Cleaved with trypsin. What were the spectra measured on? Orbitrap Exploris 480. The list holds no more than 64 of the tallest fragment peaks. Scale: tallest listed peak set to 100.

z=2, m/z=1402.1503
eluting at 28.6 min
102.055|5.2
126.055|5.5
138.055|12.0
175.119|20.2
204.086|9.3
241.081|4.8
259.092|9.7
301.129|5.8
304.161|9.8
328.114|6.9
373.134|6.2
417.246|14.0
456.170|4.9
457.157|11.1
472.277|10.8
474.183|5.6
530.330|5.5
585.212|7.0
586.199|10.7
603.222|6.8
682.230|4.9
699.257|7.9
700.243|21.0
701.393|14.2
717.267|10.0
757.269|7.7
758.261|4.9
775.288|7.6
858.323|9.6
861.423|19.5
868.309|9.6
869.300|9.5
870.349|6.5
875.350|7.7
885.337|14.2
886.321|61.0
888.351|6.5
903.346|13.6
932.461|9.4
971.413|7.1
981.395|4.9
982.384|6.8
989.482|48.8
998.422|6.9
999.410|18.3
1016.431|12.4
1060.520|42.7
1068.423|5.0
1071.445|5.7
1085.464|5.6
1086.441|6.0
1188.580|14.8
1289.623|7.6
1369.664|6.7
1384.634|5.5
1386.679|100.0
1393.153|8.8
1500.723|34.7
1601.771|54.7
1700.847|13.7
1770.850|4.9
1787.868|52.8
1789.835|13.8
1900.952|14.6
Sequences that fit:
* QSEEENWISVTNPTQAGAC(cam)GNILER (prob. 0.99)
Modifications: carbamidomethylation on C19 | Theoretical neutral mass: 2802.2879 Da | Precursor error: -0.7 ppm | Matched intensity: 83% | Backbone bonds with an ion: 20 of 24 | Measured neutral mass: 2802.286 Da | Order taken from the database: Q1-E4, G20-N21
Peak assignments: y13 1386.679, b7-17 886.321, y15 1601.771, y17 1787.868, y9 989.482, y10 1060.520, y14 1500.723, b6-17 700.243, y1 175.119, y7 861.423, b8-17 999.410, y11 1188.580, y18 1900.952, b7-18 885.337, y6 701.393, y3 417.246, y16 1700.847, b7 903.346, b8 1016.431, b4-17 457.157, b5-17 586.199, b6 717.267, y2 304.161, EE internal 259.092, y8 932.461, precursor-18^2 1393.153, b6-18 699.257, a7 875.350, y12 1289.623, b5-18 585.212, b3-17 328.114, b8-18 998.422, b5 603.222, y13-17 1369.664, EEN internal 373.134, b9-17 1086.441, NW internal 301.129, b4 474.183, y4 530.330, immonium E 102.055, y17-17 1770.850, b4-18 456.170, EE-18 internal 241.081